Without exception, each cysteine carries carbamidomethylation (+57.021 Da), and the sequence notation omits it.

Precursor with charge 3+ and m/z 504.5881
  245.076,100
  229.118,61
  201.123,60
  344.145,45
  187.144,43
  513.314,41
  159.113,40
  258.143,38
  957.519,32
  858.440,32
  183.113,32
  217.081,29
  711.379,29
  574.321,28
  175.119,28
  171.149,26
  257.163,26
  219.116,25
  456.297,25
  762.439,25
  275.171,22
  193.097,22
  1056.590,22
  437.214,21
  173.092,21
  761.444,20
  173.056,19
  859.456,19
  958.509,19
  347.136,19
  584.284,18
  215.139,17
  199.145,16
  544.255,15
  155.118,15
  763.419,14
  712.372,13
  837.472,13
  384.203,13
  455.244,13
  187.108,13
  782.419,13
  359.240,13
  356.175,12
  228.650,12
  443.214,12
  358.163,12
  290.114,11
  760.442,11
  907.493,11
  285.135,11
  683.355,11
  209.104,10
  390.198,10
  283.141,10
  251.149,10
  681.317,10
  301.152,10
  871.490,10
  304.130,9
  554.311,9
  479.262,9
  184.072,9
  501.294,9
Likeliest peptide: SVNSVFDSYGPALR
Confidence: 0.99
Formula: C67H102N18O22; Theoretical neutral mass: 1510.7416 Da; Cleavages seen: 7 of 13; Protein match: Probable nicotinate-nucleotide pyrophosphorylase [carboxylating] (nadC, Q1LJD0); Residues: 2-15
Matched peaks: {"159.113": "a_2+", "175.119": "y_1+", "187.108": "b_2+", "228.650": "y_4++", "257.163": "y_5++", "283.141": "b_3-H2O+", "301.152": "b_3+", "359.240": "y_3+", "456.297": "y_4+", "513.314": "y_5+", "763.419": "y_7+"}
Likely also present: IDEVVVFHALDQK (3+), giving b_2+ 229.118, y_2+ 275.171, b_3+ 358.163, y_3+ 390.198, y_5+ 574.321, y_6+ 711.379, y_8+ 957.519, y_9+ 1056.590

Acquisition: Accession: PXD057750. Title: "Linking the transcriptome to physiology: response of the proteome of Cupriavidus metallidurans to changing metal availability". Material from Cupriavidus metallidurans CH34 was analysed. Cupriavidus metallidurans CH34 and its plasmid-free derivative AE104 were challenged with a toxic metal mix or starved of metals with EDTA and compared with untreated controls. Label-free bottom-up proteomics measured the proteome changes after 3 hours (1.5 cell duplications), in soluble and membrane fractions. Sample conditions: medium: Tris-buffered mineral salt medium with sodium gluconate. For digestion, trypsin was used. Instrument: Orbitrap Exploris 480, HCD.